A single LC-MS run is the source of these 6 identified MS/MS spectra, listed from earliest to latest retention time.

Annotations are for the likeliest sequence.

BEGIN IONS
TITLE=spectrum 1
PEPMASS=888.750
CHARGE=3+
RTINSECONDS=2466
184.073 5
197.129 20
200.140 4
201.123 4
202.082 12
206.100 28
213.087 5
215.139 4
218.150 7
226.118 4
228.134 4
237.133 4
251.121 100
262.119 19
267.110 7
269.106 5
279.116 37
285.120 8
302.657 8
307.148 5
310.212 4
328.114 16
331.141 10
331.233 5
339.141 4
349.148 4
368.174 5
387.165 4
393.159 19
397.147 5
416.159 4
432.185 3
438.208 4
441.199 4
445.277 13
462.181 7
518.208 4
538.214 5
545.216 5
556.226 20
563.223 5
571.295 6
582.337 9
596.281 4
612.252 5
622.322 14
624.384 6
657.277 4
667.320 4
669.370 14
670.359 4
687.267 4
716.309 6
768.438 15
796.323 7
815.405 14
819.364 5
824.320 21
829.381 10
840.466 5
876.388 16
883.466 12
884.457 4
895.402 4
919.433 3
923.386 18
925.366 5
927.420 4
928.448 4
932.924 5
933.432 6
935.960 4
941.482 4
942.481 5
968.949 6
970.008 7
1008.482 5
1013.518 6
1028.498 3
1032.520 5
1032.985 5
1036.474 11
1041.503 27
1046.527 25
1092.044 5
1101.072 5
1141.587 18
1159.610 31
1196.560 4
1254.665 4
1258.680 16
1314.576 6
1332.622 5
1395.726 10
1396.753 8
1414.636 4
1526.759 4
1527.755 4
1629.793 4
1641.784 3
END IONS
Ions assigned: 218.150 = y2, 331.233 = y3, 445.277 = y4, 582.337 = y5, 669.370 = y6, 768.438 = y7, 883.466 = y8, 1046.527 = y9, 1159.610 = y10, 1258.680 = y11, 1395.726 = y12, 1041.503 = y18++, 279.116 = b2, 393.159 = b3, 200.140 = y2-H2O, 201.123 = y2-NH3, 1141.587 = y10-H2O, 1032.985 = y18-NH3++, 462.181 = b4-H2O, 563.223 = b5-H2O, 251.121 = a2, 184.073 = int NS-H2O, 202.082 = int NS, 213.087 = int PD, 228.134 = int NI, 237.133 = int HV, 262.119 = int FN, 269.106 = int MH, 328.114 = int PDD, 331.141 = int FNS-H2O, 339.141 = int SHN, 349.148 = int FNS, 368.174 = int MHV, 438.208 = int VSHN, 441.199 = int PDDL, 556.226 = int PDDLD, 687.267 = int PDDLDM
Candidates: {"MFNSTPDDLDMHVIYDVSHNIAK as its M+2 isotope": "99%"}
Intensity explained: 55%

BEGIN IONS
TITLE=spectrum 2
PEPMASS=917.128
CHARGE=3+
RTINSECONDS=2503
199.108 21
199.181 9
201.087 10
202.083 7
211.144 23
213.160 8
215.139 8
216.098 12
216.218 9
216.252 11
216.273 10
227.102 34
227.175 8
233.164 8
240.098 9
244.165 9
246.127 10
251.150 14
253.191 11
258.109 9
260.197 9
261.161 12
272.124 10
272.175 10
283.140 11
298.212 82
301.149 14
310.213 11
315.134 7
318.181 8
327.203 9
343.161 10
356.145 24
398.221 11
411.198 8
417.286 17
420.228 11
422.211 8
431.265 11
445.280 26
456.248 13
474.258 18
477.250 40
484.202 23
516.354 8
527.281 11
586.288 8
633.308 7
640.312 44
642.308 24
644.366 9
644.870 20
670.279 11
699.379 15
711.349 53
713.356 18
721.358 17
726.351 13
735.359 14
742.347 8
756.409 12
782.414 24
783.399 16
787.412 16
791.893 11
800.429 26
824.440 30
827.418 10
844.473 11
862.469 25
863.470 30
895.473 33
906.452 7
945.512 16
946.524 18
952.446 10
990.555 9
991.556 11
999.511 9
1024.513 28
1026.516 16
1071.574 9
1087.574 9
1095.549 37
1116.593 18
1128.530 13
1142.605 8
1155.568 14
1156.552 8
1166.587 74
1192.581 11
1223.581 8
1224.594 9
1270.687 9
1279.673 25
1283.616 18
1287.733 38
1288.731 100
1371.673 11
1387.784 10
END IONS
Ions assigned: 260.197 = y2, 420.228 = y3, 477.250 = y4, 640.312 = y5, 711.349 = y6, 824.440 = y7, 895.473 = y8, 1024.513 = y9, 1095.549 = y10, 1166.587 = y11, 1279.673 = y12, 586.288 = b5, 699.379 = b6, 800.429 = b7, 1026.516 = b9, 1155.568 = b10, 1283.616 = b11, 642.308 = b11++, 735.359 = b12++, 791.893 = b13++, 827.418 = b14++, 782.414 = b7-H2O, 783.399 = b7-NH3, 633.308 = b11-H2O++, 726.351 = b12-H2O++, 1156.552 = b21-NH3++, 272.124 = int AAE, 343.161 = int AAEA, 356.145 = int PEE, 484.202 = int PEEQ, 670.279 = int PEEQW
Candidates: {"GRDKELTPEEQWIAAEAIAYGC(+57.02)IK as its M+1 isotope": "99%"}
Intensity explained: 40%

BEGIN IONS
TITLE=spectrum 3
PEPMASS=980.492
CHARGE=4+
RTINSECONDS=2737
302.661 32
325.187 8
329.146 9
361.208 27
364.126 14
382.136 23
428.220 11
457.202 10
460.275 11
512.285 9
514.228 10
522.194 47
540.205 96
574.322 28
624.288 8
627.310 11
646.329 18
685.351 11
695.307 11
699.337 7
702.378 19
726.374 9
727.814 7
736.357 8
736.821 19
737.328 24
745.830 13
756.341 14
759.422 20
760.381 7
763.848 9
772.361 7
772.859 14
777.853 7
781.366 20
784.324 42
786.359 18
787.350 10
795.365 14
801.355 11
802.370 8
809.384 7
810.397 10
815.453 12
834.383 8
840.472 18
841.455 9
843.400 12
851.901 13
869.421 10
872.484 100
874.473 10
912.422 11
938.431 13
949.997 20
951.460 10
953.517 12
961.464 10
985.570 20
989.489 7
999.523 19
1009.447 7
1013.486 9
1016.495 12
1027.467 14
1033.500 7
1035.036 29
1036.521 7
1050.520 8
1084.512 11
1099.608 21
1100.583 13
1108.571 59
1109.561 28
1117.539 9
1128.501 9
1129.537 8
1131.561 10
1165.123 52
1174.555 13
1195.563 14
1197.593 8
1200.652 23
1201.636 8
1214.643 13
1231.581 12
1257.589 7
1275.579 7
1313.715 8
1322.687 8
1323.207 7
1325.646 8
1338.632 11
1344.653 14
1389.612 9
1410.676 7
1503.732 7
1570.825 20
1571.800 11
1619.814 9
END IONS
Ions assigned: 361.208 = y3, 460.275 = y4, 574.322 = y5, 702.378 = y6, 815.453 = y7, 872.484 = y8, 985.570 = y9, 1099.608 = y10, 1200.652 = y11, 1570.825 = y14, 949.997 = y17++, 999.523 = y18++, 1035.036 = y19++, 1108.571 = y20++, 1165.123 = y21++, 1214.643 = y22++, 382.136 = b3, 540.205 = b5, 784.324 = b7, 912.422 = b8, 514.228 = b9++, 1128.501 = b10, 1275.579 = b11, 1389.612 = b12, 695.307 = b12++, 745.830 = b13++, 795.365 = b14++, 851.901 = b15++, 1174.555 = b21++, 685.351 = y6-NH3, 364.126 = b3-H2O, 522.194 = b5-H2O, 1009.447 = b9-H2O, 736.821 = b13-H2O++, 737.328 = b13-NH3++, 786.359 = b14-H2O++, 843.400 = b15-NH3++, 329.146 = int NVD, 457.202 = int QNVD
Candidates: {"HEDGTPFKDTFNTVLFAVGRDPC(+57.02)ITNIGLQNVDVK as its M+1 isotope": "99%"}
Intensity explained: 58%

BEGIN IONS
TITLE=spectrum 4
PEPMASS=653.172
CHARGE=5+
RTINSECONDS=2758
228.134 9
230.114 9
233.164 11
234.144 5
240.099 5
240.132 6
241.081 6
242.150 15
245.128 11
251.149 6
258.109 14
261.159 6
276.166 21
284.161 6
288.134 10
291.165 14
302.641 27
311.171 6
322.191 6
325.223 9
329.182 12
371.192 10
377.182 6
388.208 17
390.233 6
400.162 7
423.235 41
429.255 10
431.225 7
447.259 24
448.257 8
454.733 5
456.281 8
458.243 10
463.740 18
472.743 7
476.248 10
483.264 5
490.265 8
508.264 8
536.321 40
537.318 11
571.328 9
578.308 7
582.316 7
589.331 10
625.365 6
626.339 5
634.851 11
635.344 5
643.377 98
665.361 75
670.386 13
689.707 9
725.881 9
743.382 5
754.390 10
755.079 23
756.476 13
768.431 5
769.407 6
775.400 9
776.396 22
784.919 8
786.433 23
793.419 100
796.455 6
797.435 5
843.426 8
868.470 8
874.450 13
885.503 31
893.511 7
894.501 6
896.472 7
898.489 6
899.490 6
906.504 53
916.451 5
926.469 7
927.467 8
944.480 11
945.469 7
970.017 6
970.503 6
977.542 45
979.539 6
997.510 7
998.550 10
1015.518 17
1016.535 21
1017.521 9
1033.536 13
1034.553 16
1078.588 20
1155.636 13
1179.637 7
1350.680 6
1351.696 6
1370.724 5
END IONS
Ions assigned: 234.144 = y2, 291.165 = y3, 390.233 = y4, 447.259 = y5, 643.377 = y7, 322.191 = y7++, 893.511 = y9, 578.308 = y11++, 634.851 = y12++, 784.919 = y15++, 970.017 = y18++, 689.707 = y19+++, 755.079 = y21+++, 329.182 = b3, 786.433 = b7, 885.503 = b8, 625.365 = y7-H2O, 725.881 = y14-NH3++, 311.171 = b3-H2O, 768.431 = b7-H2O, 769.407 = b7-NH3, 868.470 = b8-NH3, 325.223 = int PVK, 371.192 = int EQL, 400.162 = int FDH, 456.281 = int LKDV
Candidates: {"TNLTLKDVLPVKEQLTQALFDHIPVGVGSK as its M+1 isotope": "95%"}
Intensity explained: 26%

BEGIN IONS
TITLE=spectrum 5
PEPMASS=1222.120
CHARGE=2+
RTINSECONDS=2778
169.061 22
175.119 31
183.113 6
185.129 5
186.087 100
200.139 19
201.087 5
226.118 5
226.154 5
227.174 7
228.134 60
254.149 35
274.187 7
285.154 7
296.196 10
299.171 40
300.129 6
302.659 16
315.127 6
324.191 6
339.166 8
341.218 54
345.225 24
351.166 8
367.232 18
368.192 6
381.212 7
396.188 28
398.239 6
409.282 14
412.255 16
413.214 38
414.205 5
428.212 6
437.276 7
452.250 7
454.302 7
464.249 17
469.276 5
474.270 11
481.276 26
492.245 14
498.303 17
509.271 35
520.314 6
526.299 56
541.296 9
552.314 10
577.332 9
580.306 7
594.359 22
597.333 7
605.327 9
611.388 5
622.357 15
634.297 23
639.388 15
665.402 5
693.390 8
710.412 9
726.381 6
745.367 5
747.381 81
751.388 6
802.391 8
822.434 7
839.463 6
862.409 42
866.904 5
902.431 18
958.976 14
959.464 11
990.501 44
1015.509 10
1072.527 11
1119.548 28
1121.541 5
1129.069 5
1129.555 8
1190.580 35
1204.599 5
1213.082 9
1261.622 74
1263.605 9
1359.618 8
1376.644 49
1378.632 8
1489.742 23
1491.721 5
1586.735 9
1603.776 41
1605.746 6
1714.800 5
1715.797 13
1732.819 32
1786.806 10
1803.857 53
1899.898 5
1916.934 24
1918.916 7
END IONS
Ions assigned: 175.119 = y1, 274.187 = y2, 345.225 = y3, 474.270 = y4, 634.297 = y5, 747.381 = y6, 862.409 = y7, 990.501 = y8, 1119.548 = y9, 1190.580 = y10, 1261.622 = y11, 1376.644 = y12, 1489.742 = y13, 745.367 = y13++, 1603.776 = y14, 802.391 = y14++, 1732.819 = y15, 866.904 = y15++, 1803.857 = y16, 902.431 = y16++, 1916.934 = y17, 958.976 = y17++, 1015.509 = y18++, 1072.527 = y19++, 1129.069 = y20++, 186.087 = b2, 299.171 = b3, 413.214 = b4, 526.299 = b5, 639.388 = b6, 839.463 = b8, 1359.618 = y12-NH3, 1586.735 = y14-NH3, 1714.800 = y15-H2O, 1715.797 = y15-NH3, 1899.898 = y17-NH3, 169.061 = b2-NH3, 396.188 = b4-NH3, 509.271 = b5-NH3, 622.357 = b6-NH3, 693.390 = b7-NH3, 822.434 = b8-NH3, 498.303 = a5, 611.388 = a6, 185.129 = int LA, 200.139 = int IN-CO, 201.087 = int AE, 227.174 = int LL, 228.134 = int IN, 341.218 = int INL, 412.255 = int NLLA, 428.212 = int LAEN, 454.302 = int INLL, 469.276 = int QINL
Candidates: {"GQINLLAENLDAAEKDLC(+57.02)EAVR as its M+1 isotope": "99%"}
Intensity explained: 75%

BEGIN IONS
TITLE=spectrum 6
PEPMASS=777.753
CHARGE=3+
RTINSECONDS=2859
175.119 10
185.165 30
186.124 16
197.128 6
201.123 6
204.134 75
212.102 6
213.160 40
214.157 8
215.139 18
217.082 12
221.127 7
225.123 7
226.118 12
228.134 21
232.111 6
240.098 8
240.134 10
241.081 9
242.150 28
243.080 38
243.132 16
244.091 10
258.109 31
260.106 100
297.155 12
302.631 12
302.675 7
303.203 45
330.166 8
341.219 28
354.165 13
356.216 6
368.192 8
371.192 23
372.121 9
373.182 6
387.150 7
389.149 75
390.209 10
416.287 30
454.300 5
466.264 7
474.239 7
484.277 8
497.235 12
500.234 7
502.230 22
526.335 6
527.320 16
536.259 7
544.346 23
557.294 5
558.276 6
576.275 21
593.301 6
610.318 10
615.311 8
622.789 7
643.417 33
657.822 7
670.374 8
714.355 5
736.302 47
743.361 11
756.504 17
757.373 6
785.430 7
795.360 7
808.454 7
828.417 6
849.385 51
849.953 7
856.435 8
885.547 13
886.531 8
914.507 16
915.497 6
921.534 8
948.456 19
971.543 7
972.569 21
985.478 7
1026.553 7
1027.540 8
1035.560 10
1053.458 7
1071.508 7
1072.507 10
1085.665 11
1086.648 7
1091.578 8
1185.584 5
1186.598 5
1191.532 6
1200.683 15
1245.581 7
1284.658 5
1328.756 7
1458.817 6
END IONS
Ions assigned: 204.134 = y2, 303.203 = y3, 416.287 = y4, 544.346 = y5, 643.417 = y6, 756.504 = y7, 885.547 = y8, 972.569 = y9, 1085.665 = y10, 1200.683 = y11, 1328.756 = y12, 914.507 = y16++, 1035.560 = y18++, 260.106 = b2, 389.149 = b3, 502.230 = b4, 615.311 = b5, 743.361 = b6, 622.789 = b10++, 186.124 = y2-H2O, 527.320 = y5-NH3, 785.430 = y14-NH3++, 1026.553 = y18-H2O++, 243.080 = b2-NH3, 372.121 = b3-NH3, 948.456 = b16-H2O++, 232.111 = a2, 474.239 = a4, 185.165 = int IV-CO, 201.123 = int LS, 213.160 = int IV, 214.157 = int LQ-CO, 215.139 = int EI-CO, 217.082 = int SE, 225.123 = int EI-H2O, 228.134 = int VQ, 240.098 = int QE-H2O, 242.150 = int LQ, 243.132 = int EI, 258.109 = int QE, 330.166 = int LSE, 341.219 = int IVQ, 356.216 = int EIL, 371.192 = int QEI, 387.150 = int QEE, 454.300 = int IVQL, 484.277 = int QEIL, 500.234 = int LQEE
Candidates: {"MQEILQEEKDLSEIVQLVGK as its M+2 isotope": "99%"}
Intensity explained: 67%

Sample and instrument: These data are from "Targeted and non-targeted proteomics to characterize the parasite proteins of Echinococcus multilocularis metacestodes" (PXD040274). The biological material was derived from Echinococcus multilocularis. Vesicle tissue lysed in 8 M urea, reduced, alkylated, short SDS-PAGE, lane cut into five slices, in-gel trypsin digestion; nanoLC C18 40-min gradient on Q Exactive, data-dependent top-10 label-free acquisition. Sample conditions: material: metacestode vesicle tissue; method: nanoLC C18, Q Exactive, data-dependent label-free. Digested with trypsin. Method used for fragmentation: HCD.